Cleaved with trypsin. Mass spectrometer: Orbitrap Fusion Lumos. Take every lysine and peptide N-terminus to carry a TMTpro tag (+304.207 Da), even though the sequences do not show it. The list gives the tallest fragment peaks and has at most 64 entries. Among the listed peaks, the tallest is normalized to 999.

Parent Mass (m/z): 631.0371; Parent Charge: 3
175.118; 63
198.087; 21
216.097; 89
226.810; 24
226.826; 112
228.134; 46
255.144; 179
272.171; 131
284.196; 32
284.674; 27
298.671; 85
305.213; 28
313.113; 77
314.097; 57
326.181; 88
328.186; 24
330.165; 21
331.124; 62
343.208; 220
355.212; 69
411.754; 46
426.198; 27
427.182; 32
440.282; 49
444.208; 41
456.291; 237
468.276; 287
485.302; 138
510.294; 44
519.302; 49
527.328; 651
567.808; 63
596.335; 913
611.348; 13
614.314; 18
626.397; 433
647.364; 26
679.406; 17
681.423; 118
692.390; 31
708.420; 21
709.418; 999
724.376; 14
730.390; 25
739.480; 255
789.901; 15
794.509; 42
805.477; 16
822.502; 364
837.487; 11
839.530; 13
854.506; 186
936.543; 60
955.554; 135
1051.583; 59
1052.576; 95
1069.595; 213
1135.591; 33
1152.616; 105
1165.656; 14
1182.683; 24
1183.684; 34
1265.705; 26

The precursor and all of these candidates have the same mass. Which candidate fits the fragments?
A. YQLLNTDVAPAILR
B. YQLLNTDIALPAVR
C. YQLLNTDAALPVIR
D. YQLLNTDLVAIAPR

The answer is D. The counts of b and y ions that match are 12 for A, 14 for B, 12 for C and 18 for D.

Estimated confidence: confident
Fragment assignments:
m/z 175.12: y1
m/z 198.09: NT-18 internal
m/z 216.10: NT internal
m/z 228.13: LN internal
m/z 255.14: y2-17
m/z 272.17: y2
m/z 284.20: LVA internal
m/z 305.21: tag ion
m/z 313.11: NTD-18 internal
m/z 326.18: y3-17
m/z 328.19: DLV internal
m/z 330.17: TDL internal
m/z 331.12: NTD internal
m/z 343.21: y3
m/z 440.28: a1
m/z 444.21: LNTD internal
m/z 456.29: y4
m/z 468.28: b1
m/z 527.33: y5
m/z 596.34: b2
m/z 626.40: y6
m/z 681.42: a3
m/z 692.39: b3-17
m/z 709.42: b3
m/z 739.48: y7
m/z 794.51: a4
m/z 805.48: b4-17
m/z 822.50: b4
m/z 837.49: y8-17
m/z 854.51: y8
m/z 936.54: b5
m/z 955.55: y9
m/z 1051.58: y10-18
m/z 1052.58: y10-17
m/z 1069.60: y10
m/z 1135.59: b7-17
m/z 1152.62: b7
m/z 1165.66: y11-17
m/z 1182.68: y11
m/z 1183.68: y11+i
m/z 1265.71: b8